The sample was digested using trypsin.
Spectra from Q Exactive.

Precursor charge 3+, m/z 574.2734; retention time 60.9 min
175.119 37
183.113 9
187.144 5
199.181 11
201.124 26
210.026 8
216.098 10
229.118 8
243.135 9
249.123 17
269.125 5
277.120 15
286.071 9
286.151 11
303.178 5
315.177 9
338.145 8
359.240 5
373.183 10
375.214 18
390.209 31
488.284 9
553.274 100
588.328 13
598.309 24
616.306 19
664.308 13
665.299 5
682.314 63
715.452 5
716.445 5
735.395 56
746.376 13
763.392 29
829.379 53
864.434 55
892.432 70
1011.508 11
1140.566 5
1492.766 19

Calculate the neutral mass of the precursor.
With 1.00728 as the proton mass, (m/z − 1.00728) × 3 = 1719.798 Da.

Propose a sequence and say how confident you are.
FARPGSFEFEYSQR
Est. probability: 99%
Runners-up: none

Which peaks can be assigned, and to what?
175.119 (y(1)); 216.098 (int(SQ)); 249.123 (int(FE-CO)); 277.120 (int(FE)); 286.151 (y(2)-NH3); 303.178 (y(2)); 373.183 (y(3)-NH3); 375.214 (b(3)); 390.209 (y(3)); 553.274 (y(4)); 598.309 (b(6)-H2O); 664.308 (y(5)-H2O); 665.299 (y(5)-NH3); 682.314 (y(5)); 735.395 (a(7)); 763.392 (b(7)); 829.379 (y(6)); 864.434 (a(8)); 892.432 (b(8))

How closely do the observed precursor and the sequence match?
Calculated m/z: 574.2741; error: -1.2 ppm.

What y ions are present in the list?
y1, y2, y3, y4, y5 and y6.

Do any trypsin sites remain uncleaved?
No site was missed.

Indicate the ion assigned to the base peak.
m/z 553.274 is identified as y(4), representing the last 4 residues (YSQR), charge 1+.